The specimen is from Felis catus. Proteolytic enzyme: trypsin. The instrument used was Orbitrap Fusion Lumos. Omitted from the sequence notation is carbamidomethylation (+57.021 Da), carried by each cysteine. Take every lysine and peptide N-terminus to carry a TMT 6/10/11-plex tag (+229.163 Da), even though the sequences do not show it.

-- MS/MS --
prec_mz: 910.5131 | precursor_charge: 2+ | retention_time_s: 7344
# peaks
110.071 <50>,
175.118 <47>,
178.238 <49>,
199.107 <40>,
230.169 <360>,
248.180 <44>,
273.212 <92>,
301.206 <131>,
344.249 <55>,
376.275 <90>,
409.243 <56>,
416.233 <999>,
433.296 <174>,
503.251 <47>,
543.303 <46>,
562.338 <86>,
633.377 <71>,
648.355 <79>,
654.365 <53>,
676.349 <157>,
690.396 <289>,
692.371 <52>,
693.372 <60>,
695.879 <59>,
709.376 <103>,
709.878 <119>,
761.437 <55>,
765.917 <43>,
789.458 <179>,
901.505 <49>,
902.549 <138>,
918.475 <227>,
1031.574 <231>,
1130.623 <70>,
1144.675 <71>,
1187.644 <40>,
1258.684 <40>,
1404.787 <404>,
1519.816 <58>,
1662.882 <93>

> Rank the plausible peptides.
1. ADPYIEIVGAEGK 99%

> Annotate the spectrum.
| m/z | ion |
|---|---|
| 230.169 | intact tag |
| 273.212 | a1 |
| 301.206 | b1 |
| 376.275 | y1 |
| 416.233 | b2 |
| 433.296 | y2 |
| 503.251 | int(PYIE) |
| 562.338 | y3 |
| 633.377 | y4 |
| 648.355 | a4 |
| 676.349 | b4 |
| 690.396 | y5 |
| 789.458 | y6 |
| 901.505 | p-18^2 |
| 902.549 | y7 |
| 918.475 | b6 |
| 1130.623 | b8 |
| 1144.675 | y9 |
| 1187.644 | b9 |
| 1258.684 | b10 |
| 1404.787 | y11 |
| 1519.816 | y12 |

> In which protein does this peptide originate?
Deoxynucleoside triphosphate triphosphohydrolase SAMHD1 (SAMHD1, A0ABI8AJ15), residues 393 to 405.

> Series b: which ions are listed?
b1, b2, b4, b6, b8, b9 and b10.

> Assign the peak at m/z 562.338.
The ion y3 accounts for m/z 562.338: the last 3 residues (EGK), charge 1+.

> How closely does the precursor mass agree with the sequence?
The deviation from the calculated m/z of 910.5139 is -0.9 ppm.